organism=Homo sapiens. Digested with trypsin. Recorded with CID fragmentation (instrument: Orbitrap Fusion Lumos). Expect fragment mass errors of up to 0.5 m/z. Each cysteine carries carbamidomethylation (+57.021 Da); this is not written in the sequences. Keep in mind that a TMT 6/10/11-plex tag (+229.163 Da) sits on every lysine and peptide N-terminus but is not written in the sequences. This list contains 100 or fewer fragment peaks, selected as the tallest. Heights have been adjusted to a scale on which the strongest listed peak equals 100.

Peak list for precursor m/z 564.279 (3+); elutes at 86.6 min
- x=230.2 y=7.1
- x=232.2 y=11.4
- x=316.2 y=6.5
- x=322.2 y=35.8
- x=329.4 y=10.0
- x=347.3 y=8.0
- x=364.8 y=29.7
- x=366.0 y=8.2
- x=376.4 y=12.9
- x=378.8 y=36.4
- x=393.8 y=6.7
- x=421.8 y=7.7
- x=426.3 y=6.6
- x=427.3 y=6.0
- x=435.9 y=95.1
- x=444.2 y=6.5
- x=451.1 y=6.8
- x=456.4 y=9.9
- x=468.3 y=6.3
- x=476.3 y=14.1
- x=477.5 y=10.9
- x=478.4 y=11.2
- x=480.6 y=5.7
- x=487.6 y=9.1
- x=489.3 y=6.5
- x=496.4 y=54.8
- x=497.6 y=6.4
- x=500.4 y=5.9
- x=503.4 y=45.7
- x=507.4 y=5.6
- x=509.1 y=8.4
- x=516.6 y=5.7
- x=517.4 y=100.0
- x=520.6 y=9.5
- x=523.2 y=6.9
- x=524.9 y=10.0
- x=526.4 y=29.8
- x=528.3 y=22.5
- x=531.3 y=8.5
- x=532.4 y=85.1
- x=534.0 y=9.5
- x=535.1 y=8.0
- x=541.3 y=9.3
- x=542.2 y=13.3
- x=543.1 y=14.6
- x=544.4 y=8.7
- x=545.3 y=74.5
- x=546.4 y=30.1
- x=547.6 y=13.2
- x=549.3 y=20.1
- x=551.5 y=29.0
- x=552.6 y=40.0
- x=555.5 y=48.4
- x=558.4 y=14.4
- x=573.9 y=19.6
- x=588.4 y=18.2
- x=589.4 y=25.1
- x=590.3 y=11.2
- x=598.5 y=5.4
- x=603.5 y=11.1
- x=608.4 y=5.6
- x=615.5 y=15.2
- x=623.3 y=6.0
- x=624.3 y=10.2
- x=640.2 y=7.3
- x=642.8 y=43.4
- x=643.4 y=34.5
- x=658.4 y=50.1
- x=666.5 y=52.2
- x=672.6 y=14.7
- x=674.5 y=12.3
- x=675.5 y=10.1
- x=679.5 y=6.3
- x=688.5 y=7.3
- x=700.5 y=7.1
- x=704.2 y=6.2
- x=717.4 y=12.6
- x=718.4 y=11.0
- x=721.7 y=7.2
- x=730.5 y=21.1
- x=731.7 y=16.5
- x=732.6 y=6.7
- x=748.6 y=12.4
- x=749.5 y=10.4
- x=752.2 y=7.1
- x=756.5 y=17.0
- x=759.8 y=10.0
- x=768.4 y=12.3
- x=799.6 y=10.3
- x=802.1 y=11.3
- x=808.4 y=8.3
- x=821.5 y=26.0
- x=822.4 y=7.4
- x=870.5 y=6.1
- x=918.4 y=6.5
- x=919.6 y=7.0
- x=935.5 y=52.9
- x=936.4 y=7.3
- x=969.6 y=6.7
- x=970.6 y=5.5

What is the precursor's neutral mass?
M = (m/z − 1.00728) × 3 = 1689.815 Da.

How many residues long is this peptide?
11 amino acid residues.

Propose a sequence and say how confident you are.
EHFINYLTQCH (almost certain, 99%)

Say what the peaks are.
y2: 316.2
b3++: 322.2
b4++: 378.8
y3-H2O: 426.3
b5++: 435.9
y3: 444.2
b2: 496.4
b2 13C: 497.6
b6++: 517.4
y8++: 524.9
y4: 545.3
y4 13C: 546.4
parent-H2O+++: 558.4
b7++: 573.9
y9++: 598.5
b8-H2O++ or a3: 615.5
b8++: 624.3
b3: 643.4
y5: 658.4
b9++: 688.5
b4: 756.5
b10++: 768.4
y6: 821.5
y6 13C: 822.4
b5: 870.5
y7-NH3: 918.4
y7: 935.5
y7 13C: 936.4

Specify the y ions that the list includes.
y2, y3, y4, y5, y6, y7, y8 and y9.

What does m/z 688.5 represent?
The identity of the m/z 688.5 peak is b9++: the first 9 residues (EHFINYLTQ), charge 2+.

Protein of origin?
Immunoglobulin-binding protein 1 (IGBP1, P78318), residues 107 to 117.

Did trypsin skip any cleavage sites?
Count: 0.